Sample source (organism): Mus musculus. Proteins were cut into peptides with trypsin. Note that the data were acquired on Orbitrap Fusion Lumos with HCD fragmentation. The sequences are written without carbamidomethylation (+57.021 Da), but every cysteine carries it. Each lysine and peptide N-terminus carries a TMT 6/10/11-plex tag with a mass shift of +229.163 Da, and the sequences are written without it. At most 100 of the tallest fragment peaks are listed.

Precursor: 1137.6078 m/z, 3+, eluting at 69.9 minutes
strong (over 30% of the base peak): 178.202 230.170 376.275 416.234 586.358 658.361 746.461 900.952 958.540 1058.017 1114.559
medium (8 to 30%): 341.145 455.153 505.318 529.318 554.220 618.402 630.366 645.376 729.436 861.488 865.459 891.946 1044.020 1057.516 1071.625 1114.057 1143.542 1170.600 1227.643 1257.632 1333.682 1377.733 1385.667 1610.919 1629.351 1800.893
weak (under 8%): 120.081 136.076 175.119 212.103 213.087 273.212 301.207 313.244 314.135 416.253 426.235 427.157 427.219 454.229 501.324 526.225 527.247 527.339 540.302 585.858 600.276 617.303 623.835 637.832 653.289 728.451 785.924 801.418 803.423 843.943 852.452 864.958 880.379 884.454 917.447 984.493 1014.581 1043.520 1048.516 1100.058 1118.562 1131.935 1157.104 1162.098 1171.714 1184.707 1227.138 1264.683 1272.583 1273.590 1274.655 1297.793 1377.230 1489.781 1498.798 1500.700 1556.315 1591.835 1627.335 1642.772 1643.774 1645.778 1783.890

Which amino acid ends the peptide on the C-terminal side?
Residue: lysine (K).

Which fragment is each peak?
376.275 y1+
505.318 y2+
618.402 y3+
746.461 y4+
861.488 y5+
958.540 y6+
1071.625 y7+
1184.707 y8+
1297.793 y9+
1610.919 y12+
1377.230 y22++
301.207 b1+
416.234 b2+
529.318 b3+
658.361 b4+
884.454 b6+
1118.562 b8+
1274.655 b9+
637.832 b9++
1800.893 b14+
900.952 b14++
1057.516 b17++
1114.057 b18++
1170.600 b19++
1227.138 b20++
728.451 y4-H2O+
729.436 y4-NH3+
1489.781 y24-NH3++
1257.632 b9-NH3+
891.946 b14-H2O++
1048.516 b17-H2O++
273.212 a1+
501.324 a3+
630.366 a4+
1131.935 precursor-NH3+++
212.103 int. PN
213.087 int. DP
314.135 int. PES
341.145 int. PDQ
427.219 int. PSEL
454.229 int. LPDQ
527.247 int. PNLSD
540.302 int. PSELL
617.303 int. PESFR
120.081 immonium F
230.170 intact tag
1058.017 b17++ isotope
1114.559 b18++ isotope
1227.643 b20++ isotope
1377.733 y22++ isotope

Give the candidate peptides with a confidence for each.
ADLEPESFRPNLSDPSELLLPDQIEK
Conf.: high

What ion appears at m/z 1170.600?
The annotation at m/z 1170.600 is b19++, which stands for the first 19 residues (ADLEPESFRPNLSDPSELL), charge 2+.

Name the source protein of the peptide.
Oxidation resistance protein 1 (Oxr1, Q4KMM3), residues 689 to 714.

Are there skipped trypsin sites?
Zero.